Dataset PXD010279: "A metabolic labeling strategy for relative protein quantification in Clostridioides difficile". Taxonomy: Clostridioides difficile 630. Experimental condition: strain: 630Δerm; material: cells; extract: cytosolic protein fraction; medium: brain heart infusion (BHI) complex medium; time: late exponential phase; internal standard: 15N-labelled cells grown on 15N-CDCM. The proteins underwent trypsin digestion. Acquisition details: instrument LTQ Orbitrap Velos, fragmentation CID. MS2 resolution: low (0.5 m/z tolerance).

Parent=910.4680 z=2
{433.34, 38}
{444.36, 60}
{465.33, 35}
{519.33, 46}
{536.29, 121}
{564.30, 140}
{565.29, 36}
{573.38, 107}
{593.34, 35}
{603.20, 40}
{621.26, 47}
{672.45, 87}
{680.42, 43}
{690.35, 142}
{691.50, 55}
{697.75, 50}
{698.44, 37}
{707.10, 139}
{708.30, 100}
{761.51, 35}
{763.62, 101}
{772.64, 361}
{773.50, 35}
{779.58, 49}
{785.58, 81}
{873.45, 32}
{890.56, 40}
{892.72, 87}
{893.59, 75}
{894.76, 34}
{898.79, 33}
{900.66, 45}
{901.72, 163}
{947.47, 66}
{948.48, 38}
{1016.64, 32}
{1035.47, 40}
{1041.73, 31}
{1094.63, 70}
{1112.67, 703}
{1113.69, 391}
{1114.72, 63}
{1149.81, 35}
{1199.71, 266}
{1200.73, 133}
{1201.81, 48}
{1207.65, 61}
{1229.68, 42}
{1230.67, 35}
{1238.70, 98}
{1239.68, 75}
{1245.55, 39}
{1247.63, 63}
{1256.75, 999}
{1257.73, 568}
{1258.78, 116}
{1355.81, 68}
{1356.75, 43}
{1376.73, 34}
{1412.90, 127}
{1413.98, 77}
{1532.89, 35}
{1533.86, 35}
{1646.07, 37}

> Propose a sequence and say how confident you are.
{"YLMGVGSPDDLVEGVIR": 0.99}

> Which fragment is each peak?
y12 1256.75
y10 1112.67
y12 isotope 1257.73
y10 isotope 1113.69
y15++ 772.64
y11 1199.71
prec-H2O++ 901.72
b7-H2O 690.35
b5 564.30
y14++ 707.10
y11 isotope 1200.73
y14 1412.90
a5 536.29
y5 573.38
y15-H2O++ 763.62
y12-H2O 1238.70
y6 672.45
y7 785.58
y14 isotope 1413.98
y10-H2O 1094.63
y13 1355.81
b12 1247.63
y4 444.36
b7-H2O isotope 691.50
b6 621.26
y8 900.66
y13 isotope 1356.75
a7 680.42
b12-H2O 1229.68
b10 1035.47
b5 isotope 565.29
b15 isotope 1533.86
b15 1532.89
b4 465.33
a6 593.34
b13 1376.73

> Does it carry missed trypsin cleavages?
None.

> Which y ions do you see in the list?
y4, y5, y6, y7, y8, y10, y11, y12, y13, y14 and y15.

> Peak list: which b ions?
b4, b5, b6, b10, b12, b13 and b15.

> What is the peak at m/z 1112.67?
The peak at m/z 1112.67 belongs to y10, i.e. the last 10 residues (PDDLVEGVIR), charge 1+.